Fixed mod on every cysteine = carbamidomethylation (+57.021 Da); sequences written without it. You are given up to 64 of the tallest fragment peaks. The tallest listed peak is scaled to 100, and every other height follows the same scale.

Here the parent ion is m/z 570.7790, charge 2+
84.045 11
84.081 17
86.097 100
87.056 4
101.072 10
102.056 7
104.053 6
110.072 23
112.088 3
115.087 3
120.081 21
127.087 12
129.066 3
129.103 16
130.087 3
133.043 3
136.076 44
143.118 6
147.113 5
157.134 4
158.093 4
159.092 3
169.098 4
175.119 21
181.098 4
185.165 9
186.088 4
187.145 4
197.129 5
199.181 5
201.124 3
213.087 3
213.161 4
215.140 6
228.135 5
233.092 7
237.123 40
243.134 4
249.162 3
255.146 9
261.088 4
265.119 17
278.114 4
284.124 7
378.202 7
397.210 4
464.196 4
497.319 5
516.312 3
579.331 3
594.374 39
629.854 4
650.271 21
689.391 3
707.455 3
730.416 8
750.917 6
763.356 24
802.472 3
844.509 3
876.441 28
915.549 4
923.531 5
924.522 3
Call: TYLLWCER, firm
Modified residues: only the fixed ones | Precursor mass error: +0.1 ppm | Share of listed intensity explained: 51% | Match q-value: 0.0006 | Source protein: tRNA sulfurtransferase (thiI, A0A2T4XZG5) | Position in protein: 451-458 | Species: Enterobacter cloacae | Observed mass: 1139.543 Da
Matched peaks:
84.05: Imm-E-H2O
86.10: Imm-L/I
102.06: Imm-E
112.09: Imm-R-NH3
133.04: Imm-C(cam)
136.08: Imm-Y
158.09: y1-NH3
159.09: Imm-W
175.12: y1
237.12: a2
265.12: b2
378.20: b3
464.20: y3
650.27: y4
763.36: y5
876.44: y6

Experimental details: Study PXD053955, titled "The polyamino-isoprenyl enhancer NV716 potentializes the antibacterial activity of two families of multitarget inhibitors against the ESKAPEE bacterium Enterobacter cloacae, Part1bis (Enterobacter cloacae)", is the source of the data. In terms of species, the sample is from Enterobacter cloacae. The proteins underwent trypsin digestion. The instrument was Q Exactive Plus. The peak lists were processed by MaxQuant, which moves fragments of known charge to their 1+ m/z.